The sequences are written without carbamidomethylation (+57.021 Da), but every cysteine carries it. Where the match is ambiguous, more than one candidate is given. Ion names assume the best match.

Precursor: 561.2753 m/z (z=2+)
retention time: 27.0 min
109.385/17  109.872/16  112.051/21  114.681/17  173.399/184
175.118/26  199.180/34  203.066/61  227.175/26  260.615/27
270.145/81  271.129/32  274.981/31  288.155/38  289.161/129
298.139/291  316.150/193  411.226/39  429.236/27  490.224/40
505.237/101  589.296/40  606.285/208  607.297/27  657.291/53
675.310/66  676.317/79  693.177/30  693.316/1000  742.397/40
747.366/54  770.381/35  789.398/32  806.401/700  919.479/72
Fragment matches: 693.316 [y7]; 806.401 [y8]; 298.139 [b3-18]; 606.285 [y6]; 316.150 [b3]; 289.161 [y3]; 505.237 [y5]; 919.479 [y9]; 675.310 [y7-18]; 203.066 [b2]; 411.226 [b4-18]; 288.155 [a3]; 199.180 [IL-28 internal]; 429.236 [b4]; 175.118 [y1]; 227.175 [IL internal]
Proposed sequence: N[+0.9840]SILSTTDGGR
Estimated confidence: very high
Other contenders: none in contention
PTMs: deamidation on N1
Molecular formula: C44H76N14O20
Monoisotopic mass: 1120.5360 Da
Explained intensity: 78%
Bonds covered: 7 of 10
Protein: Ycf48-like protein (hcf1364, A0A0D8FQT2)
Position in protein: 464-474
Organism: Ferrimicrobium acidiphilum
Neutral mass: 1120.536 Da
Stretches of unproven order: N1-S2, T7-D8

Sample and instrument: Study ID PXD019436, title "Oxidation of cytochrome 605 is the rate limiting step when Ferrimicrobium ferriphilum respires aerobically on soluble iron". Species sampled: Ferrimicrobium acidiphilum DSM 19497. Digestion enzyme: trypsin. Acquisition details: instrument Orbitrap Fusion, fragmentation HCD.